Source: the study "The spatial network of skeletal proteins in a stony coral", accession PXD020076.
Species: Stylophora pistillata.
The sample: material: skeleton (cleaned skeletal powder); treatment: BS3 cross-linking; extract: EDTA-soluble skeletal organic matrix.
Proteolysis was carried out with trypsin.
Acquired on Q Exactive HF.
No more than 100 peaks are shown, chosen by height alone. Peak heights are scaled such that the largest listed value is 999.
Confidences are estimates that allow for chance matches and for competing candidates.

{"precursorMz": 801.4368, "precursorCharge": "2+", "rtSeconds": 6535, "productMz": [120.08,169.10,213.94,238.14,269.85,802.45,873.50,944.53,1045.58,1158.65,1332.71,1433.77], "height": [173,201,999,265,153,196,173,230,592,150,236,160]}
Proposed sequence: APTSSLTAATVWGALR [90%]
Molecular formula: C71H116N20O22
Theoretical neutral mass: 1600.8573 Da
Mass error: +1.1 ppm
Explained intensity: 49%
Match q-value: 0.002
Taxon: Stylophora pistillata
Neutral mass: 1600.859 Da
Ion assignments:
873.50	y8
944.53	y9
1045.58	y10
1158.65	y11
1332.71	y13
1433.77	y14
169.10	b2